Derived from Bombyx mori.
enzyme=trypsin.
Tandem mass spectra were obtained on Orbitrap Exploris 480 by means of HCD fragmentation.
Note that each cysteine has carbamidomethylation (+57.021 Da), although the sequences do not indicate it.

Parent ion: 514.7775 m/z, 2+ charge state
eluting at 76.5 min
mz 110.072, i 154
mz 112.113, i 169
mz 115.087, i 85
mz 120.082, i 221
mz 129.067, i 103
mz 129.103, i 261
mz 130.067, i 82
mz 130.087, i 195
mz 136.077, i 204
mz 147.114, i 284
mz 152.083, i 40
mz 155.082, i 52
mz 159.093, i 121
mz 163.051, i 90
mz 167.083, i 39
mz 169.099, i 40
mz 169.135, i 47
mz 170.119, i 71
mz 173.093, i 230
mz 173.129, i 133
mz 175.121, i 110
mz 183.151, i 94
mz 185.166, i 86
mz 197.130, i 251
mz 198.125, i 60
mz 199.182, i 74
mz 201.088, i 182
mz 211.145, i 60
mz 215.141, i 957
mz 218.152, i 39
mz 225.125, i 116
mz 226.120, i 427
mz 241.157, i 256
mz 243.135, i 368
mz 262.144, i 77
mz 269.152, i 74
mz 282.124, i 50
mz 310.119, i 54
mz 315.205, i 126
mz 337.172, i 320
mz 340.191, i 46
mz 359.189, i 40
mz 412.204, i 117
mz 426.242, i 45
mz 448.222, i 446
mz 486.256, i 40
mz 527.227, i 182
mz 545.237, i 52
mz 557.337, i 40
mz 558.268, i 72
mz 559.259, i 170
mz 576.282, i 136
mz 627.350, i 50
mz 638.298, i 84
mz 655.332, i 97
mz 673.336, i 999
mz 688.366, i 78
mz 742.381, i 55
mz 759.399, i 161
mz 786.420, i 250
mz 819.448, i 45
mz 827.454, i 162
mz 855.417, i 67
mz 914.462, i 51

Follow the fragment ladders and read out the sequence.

The neutral mass calculated from the precursor m/z 514.7775 and charge 2+ is 1027.540 Da.

With water plus a proton (19.018) as the starting point, the y ladder from the C-terminus reads:
y1 147.114: +128.096 = K
y2 262.144: +115.030 = D
y3 448.222: +186.078 = W
y4 576.282: +128.060 = Q
y5 673.336: +97.054 = P
y6 786.420: +113.084 = L/I
How far from the last y ion to MH+? 242.13 = a gap that fits E + L/I, or K + N (order open)

Reading, N- to C-terminus: [242.13 Da]LPQWDK (unresolved stretches are given as masses). Leu and Ile weigh the same, so both are written L.

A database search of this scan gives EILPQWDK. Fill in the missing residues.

242.13: EI, 242.127 by calculation
The whole peptide comes to 1027.534 Da, against 1027.540 measured.

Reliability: firm, 99%
Ion assignments:
y1-H2O 129.10
y1-NH3 130.09
y1 147.11
imm. W 159.09
int LP-CO 183.15
int PQ-CO 198.13
int LP 211.15
a2 215.14
b2-H2O 225.13
int PQ 226.12
b2 243.14
y2 262.14
y5++ 337.17
int PQW 412.20
y3 448.22
int PQWD 527.23
y4-H2O 558.27
y4-NH3 559.26
y4 576.28
y5 673.34
y6 786.42